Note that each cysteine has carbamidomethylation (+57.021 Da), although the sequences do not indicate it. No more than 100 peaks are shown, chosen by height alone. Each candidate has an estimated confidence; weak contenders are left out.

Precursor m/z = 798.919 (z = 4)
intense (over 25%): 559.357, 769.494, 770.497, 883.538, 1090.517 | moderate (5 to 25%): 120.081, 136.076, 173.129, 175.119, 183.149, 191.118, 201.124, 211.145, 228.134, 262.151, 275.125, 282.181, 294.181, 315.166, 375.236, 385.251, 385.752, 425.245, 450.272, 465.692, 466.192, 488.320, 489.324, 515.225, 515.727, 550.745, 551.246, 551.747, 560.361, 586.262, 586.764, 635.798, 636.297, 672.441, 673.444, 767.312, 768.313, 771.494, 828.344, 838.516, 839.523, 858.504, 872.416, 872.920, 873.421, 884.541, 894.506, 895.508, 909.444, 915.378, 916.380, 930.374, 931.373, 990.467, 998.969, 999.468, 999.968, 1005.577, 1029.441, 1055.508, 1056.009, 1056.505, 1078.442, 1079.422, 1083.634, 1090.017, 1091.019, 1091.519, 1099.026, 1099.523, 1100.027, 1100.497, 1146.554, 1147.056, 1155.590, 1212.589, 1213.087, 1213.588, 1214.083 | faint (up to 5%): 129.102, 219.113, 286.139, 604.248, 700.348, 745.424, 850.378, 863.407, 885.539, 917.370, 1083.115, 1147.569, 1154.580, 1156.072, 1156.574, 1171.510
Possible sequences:
* HHEAEYYVAAVYEHPSILSLNPLALISR - 99%
PTMs: none
Elemental formula: C147H222N38O42
Source protein: Biotinidase (BTD, P43251)
Organism: Homo sapiens
Stretches of unproven order: E3-E5, Y12-H14, P15-I17
Peak assignments: {"136.076": "immonium Y", "173.129": "internal-SI-CO", "175.119": "y1+", "183.149": "internal-PL-CO", "201.124": "internal-SI", "211.145": "internal-PL", "228.134": "internal-LN", "262.151": "y2+", "275.125": "b2+", "282.181": "internal-PLA", "315.166": "internal-SLN", "375.236": "y3+", "385.251": "y7++", "385.752": "y7++ M+1", "465.692": "b7++", "466.192": "b7++ M+1", "488.320": "y4+", "489.324": "y4+ M+1", "515.225": "b8++", "515.727": "b8++ M+1", "550.745": "b9++", "551.246": "b9++ M+1", "551.747": "b9++ M+2", "559.357": "y5+", "560.361": "y5+ M+1", "586.262": "b10++", "586.764": "b10++ M+1", "604.248": "b5+", "635.798": "b11++", "636.297": "b11++ M+1", "672.441": "y6+", "673.444": "y6+ M+1", "767.312": "b6+", "768.313": "b6+ M+1", "769.494": "y7+", "770.497": "y7+ M+1", "771.494": "y7+ M+2", "850.378": "b14++", "883.538": "y8+", "884.541": "y8+ M+1", "885.539": "y8+ M+2", "930.374": "b7+", "931.373": "b7+ M+1", "998.969": "b17++", "999.468": "b17++ M+1", "999.968": "b17++ M+2", "1029.441": "b8+", "1055.508": "b18++", "1056.009": "b18++ M+1", "1056.505": "b18++ M+2", "1090.017": "b19-H2O++", "1090.517": "b19-H2O++ M+1", "1091.019": "b19-H2O++ M+2", "1091.519": "b19-H2O++ M+3", "1099.026": "b19++", "1099.523": "b19++ M+1", "1100.027": "b19++ M+2", "1146.554": "b20-H2O++", "1147.056": "b20-H2O++ M+1", "1171.510": "b10+", "1212.589": "b21++", "1213.087": "b21++ M+1", "1213.588": "b21++ M+2", "1214.083": "b21++ M+3"}

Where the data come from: Sample organism: Homo sapiens. How were the ions fragmented? By HCD.